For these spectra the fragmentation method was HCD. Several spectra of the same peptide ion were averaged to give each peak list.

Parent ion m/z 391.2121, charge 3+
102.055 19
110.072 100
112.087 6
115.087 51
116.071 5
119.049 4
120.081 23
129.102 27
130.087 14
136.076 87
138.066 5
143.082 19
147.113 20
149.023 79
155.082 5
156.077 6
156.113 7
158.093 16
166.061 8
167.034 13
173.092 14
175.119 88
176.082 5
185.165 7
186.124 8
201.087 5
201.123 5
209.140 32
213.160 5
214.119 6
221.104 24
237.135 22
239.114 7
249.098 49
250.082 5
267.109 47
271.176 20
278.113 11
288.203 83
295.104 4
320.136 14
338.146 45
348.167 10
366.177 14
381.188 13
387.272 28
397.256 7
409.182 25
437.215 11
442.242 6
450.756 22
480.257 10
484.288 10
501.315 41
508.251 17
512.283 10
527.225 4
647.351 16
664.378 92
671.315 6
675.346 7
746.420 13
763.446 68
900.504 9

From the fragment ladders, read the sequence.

With a charge of 3+, the precursor at m/z 391.2121 amounts to 1170.614 Da as a neutral molecule.

The y ladder begins at 19.018 (water plus a proton) and is read from the C-terminus:
y1 175.119: +156.101 = R
y2 288.203: +113.084 = L/I
y3 387.272: +99.069 = V
y4 501.315: +114.043 = N
y5 664.378: +163.063 = Y
y6 763.446: +99.068 = V
y7 900.504: +137.058 = H
From: last y ion; to: whole peptide (MH+); difference: 271.12 = a gap, perhaps D + R

We read the b series from the N-terminus, starting from a proton (1.007):
b2 143.082: +142.075 = tentatively A + A
b4 409.182: +266.100 = a gap, perhaps E + H
b5 508.251: +99.069 = V
b6 671.315: +163.064 = Y

The complement of y 900.504 lies 129.04 from b 143.082: E

Putting the steps together: [gap 142.075]EHVYNVLR. This is not a full sequence. Mass does not tell L from I, so L stands for either.

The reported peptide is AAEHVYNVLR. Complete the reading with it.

142.075 = AA (calculated 142.074)
Total: 1170.615 Da calculated, 1170.614 Da from the precursor.

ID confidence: 0.99
Fragment annotation: 110.072 H immonium, 664.378 y5, 175.119 y1, 136.076 Y immonium, 288.203 y2, 763.446 y6, 115.087 a2, 249.098 EH-H2O internal, 267.109 EH internal, 338.146 AEH internal, 501.315 y4, 209.140 HV-CO internal, 387.272 y3, 409.182 b4, 450.756 y7²⁺, 237.135 HV internal, 271.176 y2-NH3, 102.055 E immonium, 143.082 b2, 508.251 b5, 647.351 y5-NH3, 158.093 y1-NH3, 366.177 EHV internal, 320.136 AEH-H2O internal, 173.092 AE-CO internal, 746.420 y6-NH3, 381.188 a4, 278.113 YN internal, 437.215 AEHV internal, 480.257 a5, 348.167 EHV-H2O internal, 484.288 y4-NH3, 900.504 y7, 186.124 NV-CO internal, 239.114 EH-CO internal, 185.165 VL-CO internal, 214.119 NV internal, 442.242 y7-NH3²⁺, 112.087 R-NH3 immonium, 671.315 b6, 201.087 AE internal, 213.160 VL internal